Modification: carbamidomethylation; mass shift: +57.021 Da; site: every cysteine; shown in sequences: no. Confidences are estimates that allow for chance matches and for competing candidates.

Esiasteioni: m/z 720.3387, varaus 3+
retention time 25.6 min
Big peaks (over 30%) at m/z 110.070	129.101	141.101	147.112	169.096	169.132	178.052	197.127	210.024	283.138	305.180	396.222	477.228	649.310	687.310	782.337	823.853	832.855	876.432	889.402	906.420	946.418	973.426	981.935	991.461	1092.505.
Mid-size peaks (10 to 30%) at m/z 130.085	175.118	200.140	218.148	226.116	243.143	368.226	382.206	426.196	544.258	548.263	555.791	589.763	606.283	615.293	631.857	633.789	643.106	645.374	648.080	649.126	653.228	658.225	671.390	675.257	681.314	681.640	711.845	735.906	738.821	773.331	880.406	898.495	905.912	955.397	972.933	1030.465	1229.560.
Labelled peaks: 147.112: y1 +K | 218.148: y2 +A | 305.180: y3 +S | 477.228: y5 +GD | 548.263: y6 +A | 649.310: y7 +T | 876.432: y10 +GVA | 991.461: y11 +N(+0.98) | 1092.505: y12 +T | 1229.560: y13 +H | 615.293: y13(2+) | 738.821: y15(2+) +SC | 782.337: y16(2+) +S | 832.855: y17(2+) +T | 889.402: y18(2+) +L | 946.418: y19(2+) +N | 981.935: y20(2+) +A | 1030.465: y21(2+) +P | 687.310: y21(3+) | 197.127: b2 +VP | 382.206: b4 +AN | 129.101: y1-H2O | 130.085: y1-NH3 | 200.140: y2-H2O | 606.283: y13-H2O(2+) | 773.331: y16-H2O(2+) | 823.853: y17-H2O(2+) | 972.933: y20-H2O(2+) | 973.426: y20-NH3(2+) | 169.132: a2 | 141.101: int(PA-CO) | 169.096: int(PA) | 283.138: int(PAN) | 396.222: int(PANL) | 110.070: imm(H)
Candidate: VPANLTSSCHTN(+0.98)GVATAGDSAK
Probability correct: 99%
Next best: none found
Modifications: deamidation on N12 | Precursor error: -0.8 ppm | Explained intensity: 70% | Protein match: Inactive tyrosine-protein kinase PRAG1 (Prag1, Q571I4) | Residues: 565-586 | Organism: Mus musculus | Order not fixed by the main ion series: S8-C9, G13-A15, G18-D19

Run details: The specimen is from Mus musculus. Experimental condition: material: keratinocytes; genotype: Cre-inducible TurboID-MAP3K1 transgenic. Digestion enzyme: trypsin. Instrument = Orbitrap Eclipse; fragmentation = HCD.